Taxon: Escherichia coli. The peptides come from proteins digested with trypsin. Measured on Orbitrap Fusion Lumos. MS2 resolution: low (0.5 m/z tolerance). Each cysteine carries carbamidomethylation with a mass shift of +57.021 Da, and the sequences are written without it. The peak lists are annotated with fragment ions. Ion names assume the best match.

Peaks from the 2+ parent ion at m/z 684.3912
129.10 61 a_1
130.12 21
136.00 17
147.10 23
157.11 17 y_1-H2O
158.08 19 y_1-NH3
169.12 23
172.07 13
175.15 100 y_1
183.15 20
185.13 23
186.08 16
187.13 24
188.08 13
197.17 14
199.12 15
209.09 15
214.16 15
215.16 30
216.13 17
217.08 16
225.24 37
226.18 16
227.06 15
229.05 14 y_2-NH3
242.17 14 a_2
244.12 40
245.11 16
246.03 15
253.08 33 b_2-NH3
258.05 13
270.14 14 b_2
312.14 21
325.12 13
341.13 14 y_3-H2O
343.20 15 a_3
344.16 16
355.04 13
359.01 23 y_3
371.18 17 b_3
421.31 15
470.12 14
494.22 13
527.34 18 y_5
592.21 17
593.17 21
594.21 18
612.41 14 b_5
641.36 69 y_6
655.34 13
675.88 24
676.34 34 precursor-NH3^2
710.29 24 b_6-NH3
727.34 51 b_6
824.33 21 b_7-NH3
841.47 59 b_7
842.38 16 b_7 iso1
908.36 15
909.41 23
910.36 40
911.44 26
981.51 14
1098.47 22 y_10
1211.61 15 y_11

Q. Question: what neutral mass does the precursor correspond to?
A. 1366.768 Da [(m/z − 1.00728) × 2].

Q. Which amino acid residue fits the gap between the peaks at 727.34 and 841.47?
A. Between the peaks lies a gap of 114.13, matching asparagine (N), for which the residue mass is 114.04.

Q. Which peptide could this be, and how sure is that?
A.
#1 RLTLQDNPAIAR, almost certain

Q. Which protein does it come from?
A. Uncharacterized N-acetyltransferase YjgM (yjgM, P39337), residues 13 to 24.